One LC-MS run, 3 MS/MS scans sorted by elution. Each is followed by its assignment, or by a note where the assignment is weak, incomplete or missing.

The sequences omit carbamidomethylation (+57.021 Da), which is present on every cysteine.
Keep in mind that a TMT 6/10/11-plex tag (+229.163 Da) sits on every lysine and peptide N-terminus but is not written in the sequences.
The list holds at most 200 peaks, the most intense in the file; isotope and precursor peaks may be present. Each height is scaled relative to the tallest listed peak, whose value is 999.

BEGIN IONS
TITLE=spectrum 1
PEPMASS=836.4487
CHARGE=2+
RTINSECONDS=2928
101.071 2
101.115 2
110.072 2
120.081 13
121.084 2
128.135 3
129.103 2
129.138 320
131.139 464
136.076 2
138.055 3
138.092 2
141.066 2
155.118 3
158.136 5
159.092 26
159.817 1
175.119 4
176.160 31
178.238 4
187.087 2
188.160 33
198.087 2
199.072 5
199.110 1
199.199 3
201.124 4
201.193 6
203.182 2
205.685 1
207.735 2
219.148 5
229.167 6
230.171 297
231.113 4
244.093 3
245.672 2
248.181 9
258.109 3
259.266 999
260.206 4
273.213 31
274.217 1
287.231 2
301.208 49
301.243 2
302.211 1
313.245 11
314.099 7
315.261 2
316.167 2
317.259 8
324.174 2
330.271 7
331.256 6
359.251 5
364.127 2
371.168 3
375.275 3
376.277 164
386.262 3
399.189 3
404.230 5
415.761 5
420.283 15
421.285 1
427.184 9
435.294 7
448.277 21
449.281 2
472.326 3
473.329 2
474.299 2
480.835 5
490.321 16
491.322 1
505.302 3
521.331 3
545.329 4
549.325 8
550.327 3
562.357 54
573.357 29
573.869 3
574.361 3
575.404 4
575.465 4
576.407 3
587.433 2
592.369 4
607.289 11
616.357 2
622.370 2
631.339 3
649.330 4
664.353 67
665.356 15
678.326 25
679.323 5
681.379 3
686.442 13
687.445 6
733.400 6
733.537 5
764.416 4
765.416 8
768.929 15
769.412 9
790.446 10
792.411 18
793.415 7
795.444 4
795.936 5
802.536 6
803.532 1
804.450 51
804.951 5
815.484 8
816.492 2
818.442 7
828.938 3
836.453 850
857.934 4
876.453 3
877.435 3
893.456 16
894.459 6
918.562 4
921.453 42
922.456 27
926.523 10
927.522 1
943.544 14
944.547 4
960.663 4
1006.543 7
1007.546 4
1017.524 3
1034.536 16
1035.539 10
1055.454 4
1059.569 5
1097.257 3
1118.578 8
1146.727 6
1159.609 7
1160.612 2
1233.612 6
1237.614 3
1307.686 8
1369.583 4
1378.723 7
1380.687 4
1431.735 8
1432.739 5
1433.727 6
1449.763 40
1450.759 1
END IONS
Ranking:
1) AFTDQELM(ox)NK via the M+1 peak [0.99]
Chemical formula: C67[13C]8H121N15[15N]2O23S
Neutral mass: 1670.883 Da (M+1 peak)
Order not fixed by the main ion series: none
Fragment ions:
* 131.139 = reporter ion
* 129.138 = reporter ion
* 230.171 = cleaved tag
* 376.277 = y1
* 664.353 = b4
* 301.208 = b1
* 921.453 = b6
* 273.213 = a1
* 573.357 = y3-CH4SO
* 922.456 = b6 13C
* 448.277 = b2
* 792.411 = b5
* 1034.536 = b7
* 490.321 = y2
* 893.456 = a6
* 420.283 = a2
* 665.356 = b4 13C
* 943.544 = y6-CH4SO
* 686.442 = y4-CH4SO
* 120.081 = immonium F
* 1035.539 = b7 13C
* 765.416 = a5 13C
* 815.484 = y5-CH4SO
* 549.325 = b3
* 1006.543 = a7
* 793.415 = b5 13C
* 687.445 = y4-CH4SO 13C
* 894.459 = a6 13C
* 359.251 = y1-NH3
* 764.416 = a5
* 1007.546 = a7 13C
* 944.547 = y6-CH4SO 13C
* 550.327 = b3 13C
* 521.331 = a3
* 574.361 = y3-CH4SO 13C
* 128.135 = reporter ion
* 449.281 = b2 13C
* 816.492 = y5-CH4SO 13C
* 101.071 = immonium Q
* 121.084 = immonium F 13C
* 491.322 = y2 13C
* 421.285 = a2 13C
* 274.217 = a1 13C
* 302.211 = b1 13C

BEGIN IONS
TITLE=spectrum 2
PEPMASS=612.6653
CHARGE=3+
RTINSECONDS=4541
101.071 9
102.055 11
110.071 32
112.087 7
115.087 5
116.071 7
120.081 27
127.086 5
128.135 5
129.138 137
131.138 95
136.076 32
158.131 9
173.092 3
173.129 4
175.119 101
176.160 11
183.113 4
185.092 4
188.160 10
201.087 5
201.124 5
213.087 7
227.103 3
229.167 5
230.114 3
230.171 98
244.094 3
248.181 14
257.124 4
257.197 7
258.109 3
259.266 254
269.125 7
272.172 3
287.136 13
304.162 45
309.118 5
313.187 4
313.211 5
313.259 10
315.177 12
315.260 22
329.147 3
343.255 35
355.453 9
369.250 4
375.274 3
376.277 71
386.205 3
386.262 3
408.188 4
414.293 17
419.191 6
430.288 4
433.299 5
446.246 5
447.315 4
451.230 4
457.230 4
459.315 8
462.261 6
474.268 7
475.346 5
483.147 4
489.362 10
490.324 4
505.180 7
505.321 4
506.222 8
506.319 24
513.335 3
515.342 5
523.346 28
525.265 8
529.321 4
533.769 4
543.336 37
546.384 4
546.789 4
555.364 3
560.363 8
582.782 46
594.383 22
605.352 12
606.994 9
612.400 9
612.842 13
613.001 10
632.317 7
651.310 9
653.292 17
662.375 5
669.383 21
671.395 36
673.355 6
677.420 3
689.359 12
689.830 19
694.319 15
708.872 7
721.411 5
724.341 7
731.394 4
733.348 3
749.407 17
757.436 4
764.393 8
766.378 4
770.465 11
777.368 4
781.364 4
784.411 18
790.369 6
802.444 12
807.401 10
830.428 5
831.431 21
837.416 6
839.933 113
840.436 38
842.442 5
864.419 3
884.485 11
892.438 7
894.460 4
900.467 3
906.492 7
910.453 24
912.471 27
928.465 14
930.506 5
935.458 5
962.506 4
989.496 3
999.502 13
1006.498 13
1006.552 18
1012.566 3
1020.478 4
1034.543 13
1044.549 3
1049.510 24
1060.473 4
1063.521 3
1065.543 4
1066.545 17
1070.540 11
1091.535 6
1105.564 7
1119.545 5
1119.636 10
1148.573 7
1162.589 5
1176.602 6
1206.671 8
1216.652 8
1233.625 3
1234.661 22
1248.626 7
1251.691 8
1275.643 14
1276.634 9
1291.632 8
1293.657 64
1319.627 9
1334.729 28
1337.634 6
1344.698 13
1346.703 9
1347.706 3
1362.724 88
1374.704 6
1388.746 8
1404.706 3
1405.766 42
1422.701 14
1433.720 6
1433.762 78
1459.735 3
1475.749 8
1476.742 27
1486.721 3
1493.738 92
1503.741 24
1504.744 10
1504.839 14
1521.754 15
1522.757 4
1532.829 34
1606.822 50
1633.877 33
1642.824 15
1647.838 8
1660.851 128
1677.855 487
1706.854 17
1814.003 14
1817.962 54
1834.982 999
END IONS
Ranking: no peptide assigned
Neutral mass: 1834.974 Da

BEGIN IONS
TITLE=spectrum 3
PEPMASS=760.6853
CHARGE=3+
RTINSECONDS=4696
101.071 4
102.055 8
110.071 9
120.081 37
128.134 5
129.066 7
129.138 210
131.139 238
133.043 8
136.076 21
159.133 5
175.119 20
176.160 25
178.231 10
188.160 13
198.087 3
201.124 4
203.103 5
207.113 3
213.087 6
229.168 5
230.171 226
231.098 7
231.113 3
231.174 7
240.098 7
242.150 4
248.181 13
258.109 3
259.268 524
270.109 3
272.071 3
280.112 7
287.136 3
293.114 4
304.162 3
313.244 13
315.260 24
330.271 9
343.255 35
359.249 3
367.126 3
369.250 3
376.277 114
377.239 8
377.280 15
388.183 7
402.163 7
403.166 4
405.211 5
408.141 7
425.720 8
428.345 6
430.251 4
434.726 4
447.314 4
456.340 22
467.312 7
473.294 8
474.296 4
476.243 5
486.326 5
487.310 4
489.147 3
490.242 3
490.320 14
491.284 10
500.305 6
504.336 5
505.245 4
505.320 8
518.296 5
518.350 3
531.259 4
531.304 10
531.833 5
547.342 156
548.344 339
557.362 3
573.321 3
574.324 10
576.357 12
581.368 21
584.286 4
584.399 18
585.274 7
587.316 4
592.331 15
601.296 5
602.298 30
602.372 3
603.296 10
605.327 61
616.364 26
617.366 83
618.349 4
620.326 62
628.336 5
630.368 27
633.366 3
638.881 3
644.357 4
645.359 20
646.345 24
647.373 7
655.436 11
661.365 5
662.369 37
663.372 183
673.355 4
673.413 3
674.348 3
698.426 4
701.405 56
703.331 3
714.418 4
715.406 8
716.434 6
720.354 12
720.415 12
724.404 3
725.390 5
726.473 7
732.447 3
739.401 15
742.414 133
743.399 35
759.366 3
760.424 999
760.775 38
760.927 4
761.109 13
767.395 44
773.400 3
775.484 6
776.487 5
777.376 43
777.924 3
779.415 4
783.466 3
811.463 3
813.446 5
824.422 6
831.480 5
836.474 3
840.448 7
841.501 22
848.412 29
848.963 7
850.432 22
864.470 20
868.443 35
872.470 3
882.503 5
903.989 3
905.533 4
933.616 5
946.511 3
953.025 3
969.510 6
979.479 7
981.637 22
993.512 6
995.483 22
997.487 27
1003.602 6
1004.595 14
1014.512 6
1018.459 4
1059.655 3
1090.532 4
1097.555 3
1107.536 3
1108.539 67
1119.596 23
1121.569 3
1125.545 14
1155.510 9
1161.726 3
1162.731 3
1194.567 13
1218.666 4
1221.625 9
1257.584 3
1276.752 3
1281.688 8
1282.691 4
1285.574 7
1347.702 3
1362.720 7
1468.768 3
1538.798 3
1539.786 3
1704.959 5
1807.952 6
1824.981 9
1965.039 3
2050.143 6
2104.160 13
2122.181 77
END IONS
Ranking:
1) FNEFTEQCFAGN(deam)SLTER [0.90]
Chemical formula: C96[13C]4H147N24[15N]O34S
Neutral mass: 2279.034 Da
Order not fixed by the main ion series: none
Fragment ions:
* 131.139 = reporter ion
* 230.171 = cleaved tag
* 129.138 = reporter ion
* 620.326 = b3
* 605.327 = y5
* 767.395 = b4
* 777.376 = y7
* 120.081 = immonium F
* 868.443 = b5
* 848.412 = y8
* 997.487 = b6
* 850.432 = b5-H2O
* 995.483 = y9
* 175.119 = y1
* 592.331 = a3
* 739.401 = a4
* 1125.545 = b7
* 720.354 = y6
* 491.284 = b2
* 1155.510 = y10
* 102.055 = immonium E
* 377.239 = b1
* 133.043 = immonium C(cam)
* 979.479 = b6-H2O
* 840.448 = a5
* 388.183 = y3-NH3
* 231.174 = cleaved tag 13C
* 1285.574 = b8
* 128.134 = reporter ion
* 518.296 = y4
* 405.211 = y3
* 101.071 = immonium Q
* 587.316 = y5-H2O
* 1107.536 = b7-H2O
* 287.136 = y2-NH3
* 304.162 = y2
* 1257.584 = a8
* 703.331 = y6-NH3
* 1097.555 = a7

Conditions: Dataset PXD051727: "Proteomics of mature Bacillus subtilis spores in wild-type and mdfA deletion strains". The sample analysed here came from Bacillus subtilis PY79. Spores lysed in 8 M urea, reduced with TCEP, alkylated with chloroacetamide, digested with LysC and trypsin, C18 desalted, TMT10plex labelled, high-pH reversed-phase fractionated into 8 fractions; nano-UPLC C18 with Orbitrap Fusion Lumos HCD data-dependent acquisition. Sample details: strain: PY79; material: mature spores; extract: high pH reversed-phase peptide fraction; fraction: 3. Protease used: trypsin.